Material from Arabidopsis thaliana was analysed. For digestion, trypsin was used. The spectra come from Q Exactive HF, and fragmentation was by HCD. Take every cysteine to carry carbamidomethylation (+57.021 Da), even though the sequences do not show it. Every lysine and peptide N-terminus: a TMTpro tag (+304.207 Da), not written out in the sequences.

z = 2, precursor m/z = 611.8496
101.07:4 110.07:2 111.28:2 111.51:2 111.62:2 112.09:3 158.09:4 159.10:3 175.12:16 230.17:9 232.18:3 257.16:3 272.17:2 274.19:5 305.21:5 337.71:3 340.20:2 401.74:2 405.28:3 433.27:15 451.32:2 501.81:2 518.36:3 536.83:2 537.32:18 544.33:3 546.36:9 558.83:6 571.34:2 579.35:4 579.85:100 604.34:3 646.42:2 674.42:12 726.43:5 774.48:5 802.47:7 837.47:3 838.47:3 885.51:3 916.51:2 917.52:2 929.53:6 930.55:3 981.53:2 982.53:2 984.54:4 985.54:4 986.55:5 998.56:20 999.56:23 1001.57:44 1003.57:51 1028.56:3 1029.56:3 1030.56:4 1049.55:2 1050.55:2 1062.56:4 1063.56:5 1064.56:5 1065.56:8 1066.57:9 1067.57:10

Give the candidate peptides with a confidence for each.
QIQQM(ox)VR (prob. 99%)

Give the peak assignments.
ion	m/z
parent-64(2+)	579.85
y1	175.12
b1	433.27
b3	674.42
b2	546.36
b4	802.47
y2	274.19
cleaved tag	305.21
a4	774.48
y6-64	726.43
y1-17	158.09
b6-18	1030.56
immonium Q	101.07
y2-17	257.16
b5-64	885.51
a1	405.28
a2	518.36
immonium R-17	112.09
a3	646.42

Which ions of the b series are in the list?
b1, b2, b3 and b4.

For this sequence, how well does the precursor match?
m/z (calc) = 611.8485; error = +1.8 ppm.

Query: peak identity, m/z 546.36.
The ion at m/z 546.36 is b2, corresponding to the first 2 residues (QI), charge 1+.

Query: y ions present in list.
y1 and y2.